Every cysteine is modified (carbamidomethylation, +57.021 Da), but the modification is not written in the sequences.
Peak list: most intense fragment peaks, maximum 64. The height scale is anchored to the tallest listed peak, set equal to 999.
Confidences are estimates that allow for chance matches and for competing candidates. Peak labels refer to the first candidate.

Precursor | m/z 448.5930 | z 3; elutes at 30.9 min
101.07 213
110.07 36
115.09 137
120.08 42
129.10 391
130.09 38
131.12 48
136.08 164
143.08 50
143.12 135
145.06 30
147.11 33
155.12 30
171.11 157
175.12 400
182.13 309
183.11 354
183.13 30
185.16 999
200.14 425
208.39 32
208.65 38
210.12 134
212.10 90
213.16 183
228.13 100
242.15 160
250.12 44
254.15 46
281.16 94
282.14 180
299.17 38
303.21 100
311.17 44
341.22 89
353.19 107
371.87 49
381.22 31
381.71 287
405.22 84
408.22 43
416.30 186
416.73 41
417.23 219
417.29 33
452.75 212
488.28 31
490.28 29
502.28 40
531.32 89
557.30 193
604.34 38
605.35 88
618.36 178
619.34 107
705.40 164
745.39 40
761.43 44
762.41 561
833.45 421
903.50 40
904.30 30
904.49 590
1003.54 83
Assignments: 175.12 is y1 +R, 303.21 is y2 +K, 416.30 is y3 +L, 208.65 is y3++, 531.32 is y4 +N[Deamidated], 618.36 is y5 +S, 705.40 is y6 +S, 353.19 is y6++, 762.41 is y7 +G, 381.71 is y7++, 833.45 is y8 +A, 417.23 is y8++, 904.49 is y9 +A, 452.75 is y9++, 1003.54 is y10 +V, 502.28 is y10++, 213.16 is b2 +VI, 341.22 is b3 +Q, 200.14 is y3-NH3++, 745.39 is y7-NH3, 408.22 is y8-H2O++, 557.30 is y11-H2O++, 185.16 is a2, 115.09 is int AA-CO, 143.08 is int AA, 143.12 is int VA-CO, 145.06 is int GS, 171.11 is int VA, 228.13 is int QV, 242.15 is int IQ, 299.17 is int QVA, 101.07 is imm(Q)
Best match: VIQVAAGSSN[Deamidated]LKR
Chance of being right: 0.99
Modifications: deamidation on N10
Theoretical neutral mass: 1342.7569 Da
Error: +0.2 ppm
Bonds covered: 11 of 12
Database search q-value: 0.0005
Protein: Aldehyde dehydrogenase, mitochondrial (ALDH2, P05091)
Species: Homo sapiens
Precursor neutral mass: 1342.757 Da

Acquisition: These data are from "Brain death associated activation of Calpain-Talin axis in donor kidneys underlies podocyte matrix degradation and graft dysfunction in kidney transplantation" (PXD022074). Sample: Homo sapiens. Experimental condition: run type: fraction series; material: kidney cortex biopsy, pooled; fraction: gel slice 13. enzyme=trypsin. The instrument in this experiment was Q Exactive HF.